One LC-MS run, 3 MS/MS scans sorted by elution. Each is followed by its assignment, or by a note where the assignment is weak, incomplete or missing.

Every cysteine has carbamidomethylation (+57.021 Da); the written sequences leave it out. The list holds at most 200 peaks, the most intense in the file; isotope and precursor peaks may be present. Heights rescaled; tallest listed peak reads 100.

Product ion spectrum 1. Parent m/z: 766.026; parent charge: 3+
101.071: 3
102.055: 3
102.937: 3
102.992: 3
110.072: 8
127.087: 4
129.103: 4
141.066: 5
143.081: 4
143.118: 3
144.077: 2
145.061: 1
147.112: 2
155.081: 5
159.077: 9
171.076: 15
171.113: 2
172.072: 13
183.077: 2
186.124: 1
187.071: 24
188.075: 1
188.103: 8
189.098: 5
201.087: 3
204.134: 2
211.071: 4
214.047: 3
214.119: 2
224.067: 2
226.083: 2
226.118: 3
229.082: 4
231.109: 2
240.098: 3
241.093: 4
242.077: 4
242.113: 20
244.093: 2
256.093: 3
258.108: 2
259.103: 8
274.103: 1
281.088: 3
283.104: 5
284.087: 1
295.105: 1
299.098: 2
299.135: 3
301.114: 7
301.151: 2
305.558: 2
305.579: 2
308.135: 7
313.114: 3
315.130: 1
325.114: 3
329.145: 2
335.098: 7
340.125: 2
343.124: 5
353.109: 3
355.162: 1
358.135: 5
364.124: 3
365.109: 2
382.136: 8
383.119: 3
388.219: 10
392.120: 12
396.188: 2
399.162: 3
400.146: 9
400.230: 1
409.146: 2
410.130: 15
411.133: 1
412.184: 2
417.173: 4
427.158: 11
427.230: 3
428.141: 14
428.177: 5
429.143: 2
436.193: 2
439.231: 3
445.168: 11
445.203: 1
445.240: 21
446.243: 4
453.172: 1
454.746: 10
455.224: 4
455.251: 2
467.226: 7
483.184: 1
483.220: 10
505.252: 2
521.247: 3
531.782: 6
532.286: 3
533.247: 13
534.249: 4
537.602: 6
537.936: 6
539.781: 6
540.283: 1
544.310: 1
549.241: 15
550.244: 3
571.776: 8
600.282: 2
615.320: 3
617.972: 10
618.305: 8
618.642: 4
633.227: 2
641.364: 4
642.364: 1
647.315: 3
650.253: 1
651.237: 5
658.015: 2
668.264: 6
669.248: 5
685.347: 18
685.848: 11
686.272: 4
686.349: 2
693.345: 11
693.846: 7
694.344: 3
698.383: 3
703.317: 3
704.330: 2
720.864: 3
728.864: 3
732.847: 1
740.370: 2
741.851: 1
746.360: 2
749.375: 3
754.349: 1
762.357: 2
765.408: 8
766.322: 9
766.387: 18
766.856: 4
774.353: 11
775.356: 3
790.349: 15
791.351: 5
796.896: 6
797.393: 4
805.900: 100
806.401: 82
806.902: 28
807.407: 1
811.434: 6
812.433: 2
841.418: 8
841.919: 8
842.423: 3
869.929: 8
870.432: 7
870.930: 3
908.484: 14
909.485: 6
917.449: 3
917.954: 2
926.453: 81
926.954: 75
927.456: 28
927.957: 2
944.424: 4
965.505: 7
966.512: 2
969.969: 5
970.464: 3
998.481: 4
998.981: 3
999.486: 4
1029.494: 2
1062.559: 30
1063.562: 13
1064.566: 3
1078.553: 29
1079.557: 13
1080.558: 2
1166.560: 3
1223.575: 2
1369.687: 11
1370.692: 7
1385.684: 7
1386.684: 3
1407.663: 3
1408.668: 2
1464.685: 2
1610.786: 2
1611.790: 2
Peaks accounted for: no assignments
Putative peptide: unassigned

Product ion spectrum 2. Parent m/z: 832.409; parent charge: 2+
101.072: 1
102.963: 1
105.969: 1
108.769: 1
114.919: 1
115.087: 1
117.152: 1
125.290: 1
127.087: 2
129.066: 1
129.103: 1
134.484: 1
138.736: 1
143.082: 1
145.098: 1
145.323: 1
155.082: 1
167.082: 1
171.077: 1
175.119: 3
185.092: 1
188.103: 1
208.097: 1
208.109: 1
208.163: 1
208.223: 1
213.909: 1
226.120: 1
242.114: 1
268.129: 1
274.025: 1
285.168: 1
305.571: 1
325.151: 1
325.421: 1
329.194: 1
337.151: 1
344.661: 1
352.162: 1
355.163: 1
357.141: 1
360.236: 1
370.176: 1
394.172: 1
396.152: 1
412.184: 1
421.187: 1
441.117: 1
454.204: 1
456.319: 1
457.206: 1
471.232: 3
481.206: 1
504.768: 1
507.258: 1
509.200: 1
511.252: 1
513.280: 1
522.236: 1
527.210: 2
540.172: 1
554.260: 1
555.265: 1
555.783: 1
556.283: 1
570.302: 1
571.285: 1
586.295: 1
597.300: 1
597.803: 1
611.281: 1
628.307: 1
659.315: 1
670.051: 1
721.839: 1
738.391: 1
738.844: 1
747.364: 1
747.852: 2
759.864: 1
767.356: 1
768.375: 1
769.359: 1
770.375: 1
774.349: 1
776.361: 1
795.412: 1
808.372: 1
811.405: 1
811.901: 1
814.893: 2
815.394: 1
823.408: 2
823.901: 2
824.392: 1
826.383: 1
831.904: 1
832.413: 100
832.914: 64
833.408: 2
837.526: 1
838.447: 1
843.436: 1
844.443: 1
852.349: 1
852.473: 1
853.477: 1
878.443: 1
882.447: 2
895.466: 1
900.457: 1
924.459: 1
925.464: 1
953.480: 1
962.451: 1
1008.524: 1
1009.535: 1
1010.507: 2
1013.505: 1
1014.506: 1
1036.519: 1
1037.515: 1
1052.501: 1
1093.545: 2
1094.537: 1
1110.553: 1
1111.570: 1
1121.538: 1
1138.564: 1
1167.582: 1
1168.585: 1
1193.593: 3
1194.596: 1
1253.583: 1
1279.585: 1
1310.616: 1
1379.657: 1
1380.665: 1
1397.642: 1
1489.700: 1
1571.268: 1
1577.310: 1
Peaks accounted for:
175.119,y1 +R
571.285,y5
628.307,y6 +G
838.447,y8 +PI
895.466,y9 +G
1193.593,y13
597.300,y13^2
1379.657,y15 +GE
129.066,b2 +GA
285.168,b3 +R
471.232,b5 +GE
769.359,b9
826.383,b10 +G
1036.519,b12 +PI
1093.545,b13 +G
1489.700,b17
457.206,y4-NH3
554.260,y5-NH3
611.281,y6-NH3
878.443,y9-NH3
759.864,y16-NH3^2
454.204,b5-NH3
808.372,b10-H2O
101.072,a2
1008.524,a12
823.408,parent-H2O^2
823.901,parent-NH3^2
832.413,parent^2
127.087,internal GP-CO
143.082,internal P[+15.9949]G-CO
155.082,internal GP
171.077,internal P[+15.9949]G
226.120,internal AGP
268.129,internal GPP[+15.9949]
325.151,internal GPP[+15.9949]G
357.141,internal GEP[+15.9949]G
555.265,y5-NH3 13C
597.803,y13^2 13C
770.375,b9 13C
824.392,parent-NH3^2 13C
832.914,parent^2 13C
833.408,parent^2 13C2
1009.535,a12 13C
1037.515,b12 13C
1094.537,b13 13C
1194.596,y13 13C
1380.665,y15 13C
Putative peptide: GARGEP[+15.9949]GGAGPIGPP[+15.9949]GER [40%]

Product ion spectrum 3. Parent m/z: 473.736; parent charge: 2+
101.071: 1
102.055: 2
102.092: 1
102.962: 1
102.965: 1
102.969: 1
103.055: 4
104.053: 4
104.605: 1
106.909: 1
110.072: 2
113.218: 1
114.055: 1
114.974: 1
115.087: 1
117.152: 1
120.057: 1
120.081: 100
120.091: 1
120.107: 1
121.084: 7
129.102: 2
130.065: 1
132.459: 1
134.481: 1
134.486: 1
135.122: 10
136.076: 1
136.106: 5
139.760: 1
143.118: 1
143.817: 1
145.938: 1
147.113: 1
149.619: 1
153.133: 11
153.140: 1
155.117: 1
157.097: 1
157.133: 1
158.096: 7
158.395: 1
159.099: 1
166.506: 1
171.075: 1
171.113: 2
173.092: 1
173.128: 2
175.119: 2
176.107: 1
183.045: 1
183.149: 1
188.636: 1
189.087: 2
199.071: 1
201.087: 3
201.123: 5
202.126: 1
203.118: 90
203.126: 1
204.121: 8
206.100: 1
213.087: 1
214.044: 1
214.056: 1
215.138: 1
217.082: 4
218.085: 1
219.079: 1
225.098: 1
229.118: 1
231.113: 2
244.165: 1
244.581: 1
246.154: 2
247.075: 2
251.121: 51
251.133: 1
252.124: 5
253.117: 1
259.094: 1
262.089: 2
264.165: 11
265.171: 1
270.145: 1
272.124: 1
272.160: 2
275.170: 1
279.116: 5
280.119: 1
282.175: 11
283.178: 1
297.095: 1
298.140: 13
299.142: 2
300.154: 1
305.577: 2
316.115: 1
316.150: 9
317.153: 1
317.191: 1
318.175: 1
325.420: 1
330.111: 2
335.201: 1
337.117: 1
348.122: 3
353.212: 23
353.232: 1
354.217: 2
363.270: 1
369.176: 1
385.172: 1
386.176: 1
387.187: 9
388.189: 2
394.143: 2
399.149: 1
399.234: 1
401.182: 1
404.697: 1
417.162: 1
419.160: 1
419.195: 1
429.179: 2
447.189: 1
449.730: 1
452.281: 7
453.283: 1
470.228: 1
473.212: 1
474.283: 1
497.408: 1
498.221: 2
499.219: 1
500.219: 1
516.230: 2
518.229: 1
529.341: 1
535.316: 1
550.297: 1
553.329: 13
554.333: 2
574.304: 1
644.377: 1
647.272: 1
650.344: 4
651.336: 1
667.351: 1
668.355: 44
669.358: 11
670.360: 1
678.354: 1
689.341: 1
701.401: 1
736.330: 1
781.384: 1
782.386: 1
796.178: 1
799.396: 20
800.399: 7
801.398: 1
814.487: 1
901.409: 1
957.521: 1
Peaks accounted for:
153.133,y1 +K[+6.0201]
282.175,y2 +E
353.212,y3 +A
452.281,y4 +V
553.329,y5 +T
668.355,y6 +D
799.396,y7 +M
279.116,b2 +FM
394.143,b3 +D
135.122,y1-H2O
136.106,y1-NH3
264.165,y2-H2O
335.201,y3-H2O
535.316,y5-H2O
650.344,y6-H2O
781.384,y7-H2O
251.121,a2
143.118,internal VA-CO
171.113,internal VA
173.092,internal AE-CO
173.128,internal TV-CO
189.087,internal DT-CO
199.071,internal DT-H2O
201.087,internal AE
201.123,internal TV
217.082,internal DT
219.079,internal MD-CO
247.075,internal MD
272.160,internal TVA
298.140,internal DTV-H2O
300.154,internal VAE
316.150,internal DTV
330.111,internal MDT-H2O
348.122,internal MDT
387.187,internal DTVA
447.189,internal MDTV
102.055,imm(E)
104.053,imm(M)
120.081,imm(F)
121.084,imm(F) 13C
202.126,internal TV 13C
218.085,internal DT 13C
252.124,a2 13C
265.171,y2-H2O 13C
280.119,b2 13C
283.178,y2 13C
299.142,internal DTV-H2O 13C
317.153,internal DTV 13C
354.217,y3 13C
388.189,internal DTVA 13C
453.283,y4 13C
554.333,y5 13C
669.358,y6 13C
670.360,y6 13C2
782.386,y7-H2O 13C
800.399,y7 13C
801.398,y7 13C2
Putative peptide: FMDTVAEK[+6.0201] [99%]
Molecular formula: C35[13C]6H65N9O14S
Calculated mass: 945.4573 Da
Intensity explained: 71%
Bond coverage: 7 of 7

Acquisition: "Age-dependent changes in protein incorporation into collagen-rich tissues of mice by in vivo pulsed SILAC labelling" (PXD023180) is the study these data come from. The sample was taken from Mus musculus. Male mice were fed a heavy-lysine SILAC diet for 3-week pulses at different ages (weaning to 7 weeks, with or without a 3-week light chase; 12–15 weeks; 42–45 weeks). The study measured new protein incorporation into cartilage, bone, skin and plasma to follow proteome turnover during skeletal growth and ageing. Proteins were subjected to digestion with trypsin. Fragmented by HCD.